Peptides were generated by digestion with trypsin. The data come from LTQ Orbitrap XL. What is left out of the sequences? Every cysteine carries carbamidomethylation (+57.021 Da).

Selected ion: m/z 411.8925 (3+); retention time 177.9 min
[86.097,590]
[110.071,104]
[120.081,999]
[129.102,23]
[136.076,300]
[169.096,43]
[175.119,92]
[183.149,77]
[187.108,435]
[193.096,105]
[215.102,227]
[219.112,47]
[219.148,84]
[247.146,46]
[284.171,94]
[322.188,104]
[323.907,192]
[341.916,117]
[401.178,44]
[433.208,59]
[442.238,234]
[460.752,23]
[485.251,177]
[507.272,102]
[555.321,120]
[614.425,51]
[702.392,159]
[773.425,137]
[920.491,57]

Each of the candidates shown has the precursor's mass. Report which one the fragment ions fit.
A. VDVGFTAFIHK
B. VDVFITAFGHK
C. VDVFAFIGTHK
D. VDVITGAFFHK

The peptide is VDVFAFIGTHK (C).

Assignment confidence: confident
Identified fragments:
immonium L/I: 86.097
immonium H: 110.071
immonium F: 120.081
y1-H2O: 129.102
a2: 187.108
b2: 215.102
int. FA: 219.112
y2: 284.171
int. DVFA: 433.208
y4: 442.238
y8^2: 460.752
y5: 555.321
y6: 702.392
y7: 773.425
y8: 920.491